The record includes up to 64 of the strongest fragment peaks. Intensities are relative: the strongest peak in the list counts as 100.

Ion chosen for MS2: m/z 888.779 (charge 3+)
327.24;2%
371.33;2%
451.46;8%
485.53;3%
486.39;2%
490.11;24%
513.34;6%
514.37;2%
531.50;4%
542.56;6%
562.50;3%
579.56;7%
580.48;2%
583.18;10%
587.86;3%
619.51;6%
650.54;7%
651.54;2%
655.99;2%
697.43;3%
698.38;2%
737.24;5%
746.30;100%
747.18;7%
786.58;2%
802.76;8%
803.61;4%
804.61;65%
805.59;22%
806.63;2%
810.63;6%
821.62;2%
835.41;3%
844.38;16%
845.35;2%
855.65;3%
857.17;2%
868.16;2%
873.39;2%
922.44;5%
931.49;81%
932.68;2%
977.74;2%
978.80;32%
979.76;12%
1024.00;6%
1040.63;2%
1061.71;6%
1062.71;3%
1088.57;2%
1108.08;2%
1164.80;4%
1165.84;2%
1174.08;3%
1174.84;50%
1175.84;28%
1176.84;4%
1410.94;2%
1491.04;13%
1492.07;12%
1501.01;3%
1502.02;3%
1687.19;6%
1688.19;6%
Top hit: (tmtpro)-GGAEGQPC(cam)LPGGDWPAC(cam)AQK(tmtpro) 99%
Modified residues: a TMTpro tag on the N-terminus, carbamidomethylation on C8, carbamidomethylation on C17 and a TMTpro tag on K20
Calculated monoisotopic mass: 2663.3081 Da
Explained intensity: 71%
Bonds covered: 11 of 19
Residues the ladder does not order: G1-E4, G5-Q6, P7-C8, G11-D13, P15-A16
Labelled peaks:
y11++: 746.30
b6: 804.61
b9: 1174.84
y6: 978.80
b9 M+1: 1175.84
y6++: 490.11
b6 M+1: 805.59
b14++: 844.38
y11: 1491.04
y11 M+1: 1492.07
y6 M+1: 979.76
y7++: 583.18
y1: 451.46
y12++: 802.76
y3: 650.54
y2: 579.56
y4: 810.63
b4: 619.51
b8: 1061.71
y7: 1164.80
b8 M+1: 1062.71
y10++: 697.43
b13: 1501.01
y2-NH3: 562.50
b13 M+1: 1502.02
y7 M+1: 1165.84
y3 M+1: 651.54
y2 M+1: 580.48

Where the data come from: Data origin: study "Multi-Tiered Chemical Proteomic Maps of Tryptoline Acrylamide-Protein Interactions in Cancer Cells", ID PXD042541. organism=Homo sapiens. Sample conditions: strain: Ramos; material: cells. Digestion protease: trypsin. Fragmented using CID. Expect fragment mass errors of up to 0.5 m/z.